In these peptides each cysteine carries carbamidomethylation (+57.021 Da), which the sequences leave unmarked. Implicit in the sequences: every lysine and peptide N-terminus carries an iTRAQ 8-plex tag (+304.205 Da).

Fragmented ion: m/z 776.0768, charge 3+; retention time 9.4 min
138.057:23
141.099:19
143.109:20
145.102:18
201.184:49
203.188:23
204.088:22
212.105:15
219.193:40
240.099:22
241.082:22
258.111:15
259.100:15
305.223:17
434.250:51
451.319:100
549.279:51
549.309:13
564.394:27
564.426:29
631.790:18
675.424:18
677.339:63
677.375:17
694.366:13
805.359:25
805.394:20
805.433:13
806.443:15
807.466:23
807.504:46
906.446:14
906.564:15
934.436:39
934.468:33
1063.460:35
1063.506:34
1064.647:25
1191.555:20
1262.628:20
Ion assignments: 451.32 -> y1 | 564.39 -> y2 | 807.50 -> y4 | 906.56 -> y5 | 434.25 -> b1 | 549.28 -> b2 | 677.34 -> b3 | 805.39 -> b4 | 934.44 -> b5 | 1191.56 -> b7 | 675.42 -> y3-NH3 | 906.45 -> a5
Match: EDQQEEQAGTVDQIK
Chance of being right: 99%
Other possibilities: nothing close
Molecular formula: C83[13C]14H160N26[15N]2O37; Error: +7.6 ppm; Matched intensity: 42%; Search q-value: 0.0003; Precursor neutral mass: 2325.209 Da; Order taken from the database: E6-Q7, A8-T10, D12-Q13

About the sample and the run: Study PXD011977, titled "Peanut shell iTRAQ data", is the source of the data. Sample from Arachis hypogaea. The sample: run type: fraction series; material: shell; extract: high-pH reversed-phase peptide fraction; itraq channels: mixed treatment conditions. Enzyme: trypsin. Acquired on TripleTOF 5600.